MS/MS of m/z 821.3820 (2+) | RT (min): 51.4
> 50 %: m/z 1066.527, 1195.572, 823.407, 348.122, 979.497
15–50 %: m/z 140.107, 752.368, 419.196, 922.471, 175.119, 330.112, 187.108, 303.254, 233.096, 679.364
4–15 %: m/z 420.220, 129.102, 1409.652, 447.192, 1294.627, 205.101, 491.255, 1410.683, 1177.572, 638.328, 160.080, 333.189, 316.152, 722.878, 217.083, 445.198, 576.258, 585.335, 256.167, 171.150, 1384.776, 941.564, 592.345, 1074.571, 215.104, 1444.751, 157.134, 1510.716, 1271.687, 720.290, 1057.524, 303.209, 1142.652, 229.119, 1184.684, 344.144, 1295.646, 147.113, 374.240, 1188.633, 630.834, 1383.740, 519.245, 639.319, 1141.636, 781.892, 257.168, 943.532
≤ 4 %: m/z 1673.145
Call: MTDVESGVANFASSAR
Estimated confidence: confident
Modified residues: none | Chemical formula: C67H108N20O26S | Precursor error: +1.8 ppm | Protein match: cAMP-dependent protein kinase inhibitor beta (PKIB, Q9C010) | Position in protein: 8-23 | Protein's organism: Homo sapiens | Order not shown by the fragments: S14-A15
What each peak is: 1066.527 y11; 1195.572 y12; 823.407 y8; 348.122 b3; 979.497 y10; 752.368 y7; 419.196 a4; 922.471 y9; 175.119 y1; 330.112 b3-H2O; 187.108 int. DV-CO; 233.096 b2; 420.220 y4; 1409.652 y14; 447.192 b4; 1294.627 y13; 205.101 a2; 491.255 y5; 1177.572 y12-H2O; 638.328 y6; 333.189 y3; 316.152 int. TDV; 217.083 int. TD; 215.104 int. DV; 1510.716 y15; 720.290 b7; 229.119 int. VE; 344.144 int. DVE

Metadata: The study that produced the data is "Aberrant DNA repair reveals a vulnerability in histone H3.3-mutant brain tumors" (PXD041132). The sample originates from Homo sapiens. Sample details: strain: U2OS; material: cells (histone gel bands from total extract). Protease used: trypsin. Run on Q Exactive HF, fragmented with HCD.